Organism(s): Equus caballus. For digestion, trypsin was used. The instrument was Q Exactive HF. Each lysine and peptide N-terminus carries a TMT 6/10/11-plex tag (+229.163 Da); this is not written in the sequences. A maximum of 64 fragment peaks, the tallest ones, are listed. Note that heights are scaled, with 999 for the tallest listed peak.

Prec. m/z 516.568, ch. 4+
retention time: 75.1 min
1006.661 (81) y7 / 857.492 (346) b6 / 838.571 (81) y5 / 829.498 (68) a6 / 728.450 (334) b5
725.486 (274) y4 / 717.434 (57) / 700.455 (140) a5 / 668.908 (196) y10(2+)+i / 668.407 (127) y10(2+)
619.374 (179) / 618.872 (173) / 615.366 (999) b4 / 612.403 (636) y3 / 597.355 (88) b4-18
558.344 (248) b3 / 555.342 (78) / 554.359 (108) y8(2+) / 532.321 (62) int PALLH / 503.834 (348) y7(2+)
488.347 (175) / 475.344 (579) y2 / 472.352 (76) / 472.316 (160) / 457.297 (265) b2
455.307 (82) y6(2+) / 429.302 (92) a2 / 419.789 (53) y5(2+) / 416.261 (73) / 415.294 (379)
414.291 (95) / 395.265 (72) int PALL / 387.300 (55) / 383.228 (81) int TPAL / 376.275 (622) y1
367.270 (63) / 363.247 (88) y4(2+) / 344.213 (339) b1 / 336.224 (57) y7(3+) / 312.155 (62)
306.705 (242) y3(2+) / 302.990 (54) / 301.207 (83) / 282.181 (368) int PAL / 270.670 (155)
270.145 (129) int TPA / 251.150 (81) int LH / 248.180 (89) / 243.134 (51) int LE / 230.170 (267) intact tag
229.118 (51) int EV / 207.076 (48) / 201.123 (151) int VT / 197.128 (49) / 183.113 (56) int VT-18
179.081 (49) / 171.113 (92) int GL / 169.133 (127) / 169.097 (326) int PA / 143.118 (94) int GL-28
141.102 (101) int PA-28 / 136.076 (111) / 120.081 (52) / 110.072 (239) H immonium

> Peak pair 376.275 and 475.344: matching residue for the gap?
Subtraction gives 99.069, which matches the residue mass of valine (V) (99.068).

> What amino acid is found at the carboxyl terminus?
Lysine, K.

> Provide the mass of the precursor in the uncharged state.
It comes to 2062.243 Da, via (m/z − 1.00728) × 4.

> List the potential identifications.
1. NLTGLEVTPALLHVK, probability 0.99

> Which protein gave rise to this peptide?
Nebulin (NEB, F6U1P4), residues 7161 to 7175.

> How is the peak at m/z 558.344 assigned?
The peak at m/z 558.344 is the ion b3, which here means the first 3 residues (NLT), charge 1+.

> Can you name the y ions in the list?
y1, y2, y3, y4, y5, y6, y7, y8 and y10.

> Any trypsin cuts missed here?
None were missed.